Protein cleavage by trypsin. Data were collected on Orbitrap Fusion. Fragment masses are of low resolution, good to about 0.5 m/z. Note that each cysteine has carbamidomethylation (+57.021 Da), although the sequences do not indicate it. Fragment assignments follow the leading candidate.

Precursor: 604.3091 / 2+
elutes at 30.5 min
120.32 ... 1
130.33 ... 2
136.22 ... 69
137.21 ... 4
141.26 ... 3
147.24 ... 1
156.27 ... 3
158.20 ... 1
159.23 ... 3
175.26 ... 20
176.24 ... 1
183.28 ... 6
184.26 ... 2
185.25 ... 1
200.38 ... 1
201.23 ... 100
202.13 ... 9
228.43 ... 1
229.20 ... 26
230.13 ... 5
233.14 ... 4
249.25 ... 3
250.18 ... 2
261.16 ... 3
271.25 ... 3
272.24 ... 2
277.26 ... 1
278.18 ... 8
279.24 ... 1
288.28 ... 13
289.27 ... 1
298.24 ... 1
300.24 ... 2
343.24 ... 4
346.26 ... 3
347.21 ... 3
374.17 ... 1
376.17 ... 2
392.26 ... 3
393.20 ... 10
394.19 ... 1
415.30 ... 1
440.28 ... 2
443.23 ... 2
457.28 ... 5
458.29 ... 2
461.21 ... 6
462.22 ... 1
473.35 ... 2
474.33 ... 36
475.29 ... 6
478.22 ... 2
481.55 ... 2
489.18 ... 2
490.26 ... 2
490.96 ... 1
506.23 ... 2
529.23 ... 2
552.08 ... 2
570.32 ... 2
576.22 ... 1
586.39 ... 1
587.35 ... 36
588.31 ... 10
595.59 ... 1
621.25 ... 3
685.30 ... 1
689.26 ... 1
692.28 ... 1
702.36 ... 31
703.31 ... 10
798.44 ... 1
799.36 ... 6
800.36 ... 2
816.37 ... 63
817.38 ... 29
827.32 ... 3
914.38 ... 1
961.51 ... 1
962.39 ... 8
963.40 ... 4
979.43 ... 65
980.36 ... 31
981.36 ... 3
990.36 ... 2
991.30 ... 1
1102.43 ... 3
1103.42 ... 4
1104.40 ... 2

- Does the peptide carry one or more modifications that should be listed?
  No, none.

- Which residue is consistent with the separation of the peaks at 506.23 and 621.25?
  Delta = 115.02; match: aspartate (D) (residue mass 115.03).

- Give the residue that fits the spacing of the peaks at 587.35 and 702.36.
  A gap of 115.01 fits aspartate (D), residue mass 115.03.

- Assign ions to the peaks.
  136.22 (imm(Y)), 159.23 (imm(W)), 175.26 (y_1), 201.23 (a_2), 229.20 (b_2), 271.25 (y_2-NH3), 288.28 (y_2), 392.26 (b_3), 457.28 (y_3-NH3), 458.29 (y_3-NH3 isotope), 474.33 (y_3), 475.29 (y_3 isotope), 490.26 (y_7 2+), 506.23 (b_4), 587.35 (y_4), 588.31 (y_4 isotope), 621.25 (b_5), 702.36 (y_5), 703.31 (y_5 isotope), 799.36 (y_6-NH3), 800.36 (y_6-NH3 isotope), 816.37 (y_6), 817.38 (y_6 isotope), 962.39 (y_7-NH3), 963.40 (y_7-NH3 isotope), 979.43 (y_7), 980.36 (y_7 isotope)

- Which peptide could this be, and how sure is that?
  DLYNDIWLR
ID confidence: 99%

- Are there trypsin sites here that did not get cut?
  Missed sites: 0.

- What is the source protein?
  Integrator complex subunit 2 (IntS2, Q9VX31, Drosophila melanogaster), residues 768 to 776.

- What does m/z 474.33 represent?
  That's y_3 at m/z 474.33, in other words the last 3 residues (WLR), charge 1+.

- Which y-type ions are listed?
  y1, y2, y3, y4, y5, y6 and y7.